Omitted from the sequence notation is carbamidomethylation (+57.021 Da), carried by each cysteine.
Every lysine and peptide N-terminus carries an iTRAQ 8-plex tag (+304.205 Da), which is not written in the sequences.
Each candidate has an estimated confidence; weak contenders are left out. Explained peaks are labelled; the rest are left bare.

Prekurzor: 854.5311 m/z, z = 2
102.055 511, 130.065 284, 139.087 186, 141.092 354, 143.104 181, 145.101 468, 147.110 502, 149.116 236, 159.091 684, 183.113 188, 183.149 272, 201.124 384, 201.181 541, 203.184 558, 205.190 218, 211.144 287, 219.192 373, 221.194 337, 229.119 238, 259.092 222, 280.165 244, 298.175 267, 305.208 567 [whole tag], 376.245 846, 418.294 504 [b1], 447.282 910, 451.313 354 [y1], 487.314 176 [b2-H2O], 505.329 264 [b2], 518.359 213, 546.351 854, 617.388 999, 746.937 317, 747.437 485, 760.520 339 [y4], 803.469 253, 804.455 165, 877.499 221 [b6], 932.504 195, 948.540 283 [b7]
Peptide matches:
1. ISPGAFAPLVK (prob. 0.90)
Mods: only the fixed ones | Chemical formula: C67[13C]14H134N18[15N]2O19 | Precursor error: -4.0 ppm | Matched intensity: 17% | Precursor neutral mass: 1707.048 Da | Order taken from the database: P3-F6, P8-V10

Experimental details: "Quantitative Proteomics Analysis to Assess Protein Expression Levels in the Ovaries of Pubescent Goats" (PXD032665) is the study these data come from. Sample species: Capra hircus. Experimental condition: strain: Anhui white goat; material: ovary; itraq mix: prepubertal and pubertal ovaries. Digestion of the proteins employed trypsin. Instrument for these spectra: Q Exactive HF.